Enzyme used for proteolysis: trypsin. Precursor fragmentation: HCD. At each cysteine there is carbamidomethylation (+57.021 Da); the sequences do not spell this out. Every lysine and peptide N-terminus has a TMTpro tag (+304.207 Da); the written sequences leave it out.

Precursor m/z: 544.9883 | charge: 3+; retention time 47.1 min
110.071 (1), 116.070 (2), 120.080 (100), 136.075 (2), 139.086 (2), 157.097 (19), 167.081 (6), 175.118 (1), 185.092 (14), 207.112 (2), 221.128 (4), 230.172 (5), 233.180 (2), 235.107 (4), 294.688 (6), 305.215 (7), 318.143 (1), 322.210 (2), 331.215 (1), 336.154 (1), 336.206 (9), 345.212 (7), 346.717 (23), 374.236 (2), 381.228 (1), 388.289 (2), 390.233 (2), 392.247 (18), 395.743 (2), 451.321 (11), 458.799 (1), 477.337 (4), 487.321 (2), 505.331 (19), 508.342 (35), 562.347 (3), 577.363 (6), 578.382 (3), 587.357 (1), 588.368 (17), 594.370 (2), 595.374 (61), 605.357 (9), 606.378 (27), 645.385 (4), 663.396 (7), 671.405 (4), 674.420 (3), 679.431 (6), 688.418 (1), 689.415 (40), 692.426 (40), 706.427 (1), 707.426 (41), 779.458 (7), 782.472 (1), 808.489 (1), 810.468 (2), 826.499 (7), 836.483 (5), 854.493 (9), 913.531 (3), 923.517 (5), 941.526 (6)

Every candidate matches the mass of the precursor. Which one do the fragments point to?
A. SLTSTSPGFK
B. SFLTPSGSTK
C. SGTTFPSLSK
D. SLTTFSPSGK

D; SLTTFSPSGK. Compare the matched b and y ions: 4 for A, 2 for B, 2 for C and 13 for D.

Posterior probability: 0.99
Identified fragments: 120.080: imm F, 157.097: internal-SP-CO, 167.081: internal-SP-H2O, 185.092: internal-SP, 207.112: internal-FS-CO, 235.107: internal-FS, 305.215: tag ion, 318.143: internal-TFS-H2O, 336.154: internal-TFS, 346.717: y_4++, 381.228: y_5-H2O++, 390.233: y_5++, 392.247: b_1+, 451.321: y_1+, 477.337: a_2+, 487.321: b_2-H2O+, 505.331: b_2+, 508.342: y_2+, 577.363: y_3-H2O+, 578.382: a_3+, 588.368: b_3-H2O+, 595.374: y_3+, 606.378: b_3+, 674.420: y_4-H2O+, 679.431: a_4+, 689.415: b_4-H2O+, 692.426: y_4+, 707.426: b_4+, 779.458: y_5+, 826.499: a_5+, 836.483: b_5-H2O+, 854.493: b_5+, 913.531: a_6+, 923.517: b_6-H2O+, 941.526: b_6+